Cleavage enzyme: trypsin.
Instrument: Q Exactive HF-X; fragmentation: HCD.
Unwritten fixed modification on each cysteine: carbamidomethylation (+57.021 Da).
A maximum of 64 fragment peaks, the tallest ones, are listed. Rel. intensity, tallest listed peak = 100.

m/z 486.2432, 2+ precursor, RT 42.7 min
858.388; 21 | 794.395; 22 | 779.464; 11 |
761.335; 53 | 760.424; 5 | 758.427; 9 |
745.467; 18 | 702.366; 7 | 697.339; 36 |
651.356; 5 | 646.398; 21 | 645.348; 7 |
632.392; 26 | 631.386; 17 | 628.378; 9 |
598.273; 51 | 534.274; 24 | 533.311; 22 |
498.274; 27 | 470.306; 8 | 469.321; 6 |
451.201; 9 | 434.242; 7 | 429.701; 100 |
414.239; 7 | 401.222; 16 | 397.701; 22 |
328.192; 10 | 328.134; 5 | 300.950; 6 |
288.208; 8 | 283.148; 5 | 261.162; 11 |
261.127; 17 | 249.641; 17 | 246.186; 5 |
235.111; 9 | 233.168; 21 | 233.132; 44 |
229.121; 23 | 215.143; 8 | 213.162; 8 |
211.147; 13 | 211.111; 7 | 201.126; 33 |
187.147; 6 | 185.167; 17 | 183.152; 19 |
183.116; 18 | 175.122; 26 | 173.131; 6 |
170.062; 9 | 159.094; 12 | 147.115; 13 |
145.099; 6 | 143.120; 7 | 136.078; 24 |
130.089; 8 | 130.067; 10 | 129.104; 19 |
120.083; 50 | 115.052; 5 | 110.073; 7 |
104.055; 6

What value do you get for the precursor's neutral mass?
Result 970.472 Da; calc: (m/z − 1.00728) × 2.

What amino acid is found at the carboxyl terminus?
R, arginine.

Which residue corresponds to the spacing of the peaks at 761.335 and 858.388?
The peaks are 97.053 apart, matching proline (P) with residue mass 97.053.

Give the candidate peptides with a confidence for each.
LPYFM[+15.9949]ER (confidence 99%)

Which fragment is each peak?
175.122 is y1+, 451.201 is y3+, 598.273 is y4+, 761.335 is y5+, 858.388 is y6+, 429.701 is y6++, 211.147 is b2+, 534.274 is y4-CH4SO+, 697.339 is y5-CH4SO+, 794.395 is y6-CH4SO+, 397.701 is y6-CH4SO++, 183.152 is a2+, 104.055 is imm. M, 120.083 is imm. F, 136.078 is imm. Y

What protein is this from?
Octanoyl-[GcvH]:protein N-octanoyltransferase (lipL, A0A2X0QNN1, Brochothrix thermosphacta), residues 255 to 261.

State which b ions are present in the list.
b2.

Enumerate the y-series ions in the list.
y1, y3, y4, y5 and y6.

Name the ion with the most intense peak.
The annotation at m/z 429.701 is y6++, which stands for the last 6 residues (PYFMER), charge 2+.